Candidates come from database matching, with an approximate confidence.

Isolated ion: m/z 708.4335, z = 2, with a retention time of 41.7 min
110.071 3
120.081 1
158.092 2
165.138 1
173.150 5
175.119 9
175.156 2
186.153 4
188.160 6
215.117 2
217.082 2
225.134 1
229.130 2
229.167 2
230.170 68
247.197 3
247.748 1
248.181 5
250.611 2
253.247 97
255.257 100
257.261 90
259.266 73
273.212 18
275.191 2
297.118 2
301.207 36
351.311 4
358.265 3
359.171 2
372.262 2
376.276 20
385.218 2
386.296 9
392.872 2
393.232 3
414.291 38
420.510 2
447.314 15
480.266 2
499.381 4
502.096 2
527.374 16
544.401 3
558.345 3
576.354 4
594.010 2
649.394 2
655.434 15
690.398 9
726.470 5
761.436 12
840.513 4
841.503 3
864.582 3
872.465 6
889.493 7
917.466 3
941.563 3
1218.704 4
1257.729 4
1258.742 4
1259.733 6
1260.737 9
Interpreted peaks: cleaved tag 230.170 | a1 273.212 | b1 301.207 | y1-18 358.265 | y1 376.276 | a2 386.296 | b2 414.291 | y2 447.314 | a3 499.381 | b3 527.374 | y3-18 558.345 | y3 576.354 | b4 655.434 | y4 690.398 | b5 726.470 | y5 761.436 | b6 840.513 | y6-17 872.465 | y6 889.493
Assignment: [+229.1629]-ALIQANEAK[+229.1629], almost certain
Mods: a TMT 6/10/11-plex tag on the N-terminus and a TMT 6/10/11-plex tag on K9
Calculated monoisotopic mass: 1414.8550 Da
Backbone bonds with an ion: 8 of 8
Source protein: Uncharacterized protein (KIW84_057485, A0A9D4X3T6)
Position in protein: 95-103
Species: Pisum sativum
Order not fixed by the main ion series: none

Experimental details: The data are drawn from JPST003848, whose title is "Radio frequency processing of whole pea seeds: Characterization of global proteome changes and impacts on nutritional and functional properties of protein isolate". Organism(s): Lathyrus oleraceus subsp. oleraceus. The proteins were cleaved with trypsin. MS used: Q Exactive.